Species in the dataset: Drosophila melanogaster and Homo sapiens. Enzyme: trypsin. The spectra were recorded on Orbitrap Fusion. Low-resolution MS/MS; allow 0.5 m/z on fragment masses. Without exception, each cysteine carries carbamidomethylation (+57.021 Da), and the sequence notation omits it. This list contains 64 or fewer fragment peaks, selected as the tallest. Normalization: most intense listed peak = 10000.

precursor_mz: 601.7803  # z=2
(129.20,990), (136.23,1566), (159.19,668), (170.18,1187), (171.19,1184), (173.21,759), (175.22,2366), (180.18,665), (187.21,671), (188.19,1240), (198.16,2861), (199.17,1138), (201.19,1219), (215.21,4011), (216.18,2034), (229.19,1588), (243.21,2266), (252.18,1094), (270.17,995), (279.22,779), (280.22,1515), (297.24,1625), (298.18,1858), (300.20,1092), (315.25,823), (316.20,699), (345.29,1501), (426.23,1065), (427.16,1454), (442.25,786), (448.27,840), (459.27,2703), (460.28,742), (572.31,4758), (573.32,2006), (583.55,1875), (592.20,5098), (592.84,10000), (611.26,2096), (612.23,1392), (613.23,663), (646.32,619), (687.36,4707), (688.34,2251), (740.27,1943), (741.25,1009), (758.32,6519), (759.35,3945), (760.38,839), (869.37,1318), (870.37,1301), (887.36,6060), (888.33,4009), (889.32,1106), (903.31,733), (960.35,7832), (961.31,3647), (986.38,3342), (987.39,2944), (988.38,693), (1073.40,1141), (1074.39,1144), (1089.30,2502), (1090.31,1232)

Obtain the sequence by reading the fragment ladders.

The precursor is at m/z 601.7803, its charge is 2+, and its neutral mass is 1201.546 Da.

y series, read from the C-terminus, starting from water plus a proton (19.018):
y? 448.27: +429.25 = a gap (residues unknown)
y? 611.26: +162.99 = Y
y? 740.27: +129.01 = E
y? 903.31: +163.04 = Y
y? 960.35: +57.04 = G
y? 1089.30: +128.95 = E
Last y ion to MH+: 113.25 = L/I

b series, read from the N-terminus, starting from a proton (1.007):
b2 243.21: +242.20 = a gap (could be E + L/I, or K/Q + N, in either order)
b3 300.20: +56.99 = G
b5 592.20: +292.00 = a gap (could be E + Y, in either order)

So far the sequence reads LEGYEY[429.25 Da], with masses in place of the unread parts. L is written for L/I.

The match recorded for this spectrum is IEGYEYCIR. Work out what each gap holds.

429.25 = C(+57.02)IR (calculated 429.216)
The peptide's calculated mass is 1201.544 Da.

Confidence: 0.99
Peaks accounted for:
215.21  a2
243.21  b2
270.17  y2-18
300.20  b3
448.27  y3
592.20  b5
592.84  precursor-18(2+)
611.26  y4
740.27  y5
741.25  y5 iso1
903.31  y6
960.35  y7
961.31  y7 iso1
1089.30  y8
1090.31  y8 iso1